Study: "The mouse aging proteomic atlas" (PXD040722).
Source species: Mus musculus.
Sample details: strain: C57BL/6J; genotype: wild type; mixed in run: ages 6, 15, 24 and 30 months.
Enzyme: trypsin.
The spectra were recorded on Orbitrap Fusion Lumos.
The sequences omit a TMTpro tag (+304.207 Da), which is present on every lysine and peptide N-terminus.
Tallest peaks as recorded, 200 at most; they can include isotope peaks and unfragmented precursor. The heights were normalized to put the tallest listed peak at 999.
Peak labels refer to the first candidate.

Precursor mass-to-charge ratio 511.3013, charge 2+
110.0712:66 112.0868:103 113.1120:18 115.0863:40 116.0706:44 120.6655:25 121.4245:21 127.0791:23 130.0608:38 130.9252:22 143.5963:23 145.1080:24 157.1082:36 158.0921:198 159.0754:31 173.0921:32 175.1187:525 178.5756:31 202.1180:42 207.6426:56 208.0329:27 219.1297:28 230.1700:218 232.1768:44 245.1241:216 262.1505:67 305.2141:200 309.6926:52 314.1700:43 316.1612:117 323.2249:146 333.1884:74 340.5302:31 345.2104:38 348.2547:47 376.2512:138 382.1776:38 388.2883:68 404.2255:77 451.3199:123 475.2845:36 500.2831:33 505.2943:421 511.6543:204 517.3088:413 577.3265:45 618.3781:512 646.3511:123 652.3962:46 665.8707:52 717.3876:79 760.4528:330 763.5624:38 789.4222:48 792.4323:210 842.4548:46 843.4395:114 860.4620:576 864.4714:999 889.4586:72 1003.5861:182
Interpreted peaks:
175.1187: y1
618.3781: b3
505.2943: b2
517.3088: y5
760.4528: b5
245.1241: y2-NH3
305.2141: cleaved tag
158.0921: y1-NH3
376.2512: b1
646.3511: y6
316.1612: y3-NH3
112.0868: imm. R-NH3
404.2255: y4
333.1884: y3
262.1505: y2
348.2547: a1
314.1700: internal-EIA
157.1082: y1-H2O
500.2831: y5-NH3
159.0754: internal-AS
Best match: AEIAASR (confidence 0.90) / AELAASR (confidence 0.10)
These differ only by I and L, which have the same mass.
PTMs: only the fixed ones
Molecular formula: C37[13C]7H77N11[15N]2O14
Intensity explained: 48%
Backbone bonds with an ion: 6 of 6
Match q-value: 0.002
Measured neutral mass: 1020.588 Da
Order not shown by the fragments: none